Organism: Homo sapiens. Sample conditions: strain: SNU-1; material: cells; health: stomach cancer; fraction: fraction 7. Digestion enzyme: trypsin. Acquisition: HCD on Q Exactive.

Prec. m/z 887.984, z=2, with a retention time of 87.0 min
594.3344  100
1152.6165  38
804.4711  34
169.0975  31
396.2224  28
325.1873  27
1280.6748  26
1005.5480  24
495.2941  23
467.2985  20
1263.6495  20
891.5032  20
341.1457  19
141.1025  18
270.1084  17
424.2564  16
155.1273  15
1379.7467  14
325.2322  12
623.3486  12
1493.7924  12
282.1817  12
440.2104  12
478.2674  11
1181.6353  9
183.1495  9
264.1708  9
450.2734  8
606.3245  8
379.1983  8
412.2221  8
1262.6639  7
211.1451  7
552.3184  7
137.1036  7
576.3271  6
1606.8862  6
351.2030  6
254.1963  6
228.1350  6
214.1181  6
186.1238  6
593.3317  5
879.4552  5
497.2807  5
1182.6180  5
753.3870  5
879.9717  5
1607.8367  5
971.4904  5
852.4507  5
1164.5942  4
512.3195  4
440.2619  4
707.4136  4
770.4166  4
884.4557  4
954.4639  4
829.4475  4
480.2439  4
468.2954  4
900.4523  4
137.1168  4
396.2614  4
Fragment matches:
137.1168 y1-H2O
141.1025 a2
155.1273 y1
169.0975 b2
183.1495 PL-CO internal
186.1238 NV-CO internal
211.1451 PL internal
214.1181 NV internal
228.1350 LN internal
254.1963 y2
264.1708 b3-H2O
270.1084 PGD internal
282.1817 b3
325.1873 PLN internal
325.2322 y3
341.1457 PGDA internal
379.1983 b4-NH3
396.2224 b4
412.2221 NSPL internal
424.2564 PLNV internal
440.2619 y4
467.2985 a5
478.2674 b5-NH3
480.2439 PLPGD internal
495.2941 b5
497.2807 y5
552.3184 PLNVQ internal
576.3271 y6-H2O
594.3344 y6
606.3245 b6-NH3
623.3486 b6
707.4136 y7
753.3870 b7-NH3
770.4166 b7
804.4711 y8
884.4557 b8
891.5032 y9
954.4639 b9-NH3
971.4904 b9
1005.5480 y10
1152.6165 y11
1164.5942 b11-NH3
1181.6353 b11
1262.6639 y12-H2O
1263.6495 y12-NH3
1280.6748 y12
1379.7467 y13
1493.7924 y14
1606.8862 y15
ID: APLNVQFNSPLPGDAVK(+8) (99%)
Elemental formula: C74[13C]6H127N19[15N]2O24
Calculated monoisotopic mass: 1773.9505 Da
Bond coverage: 15 of 16
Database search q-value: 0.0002
Protein match: Filamin-B (FLNB, O75369)
Species: Homo sapiens
Observed mass: 1773.953 Da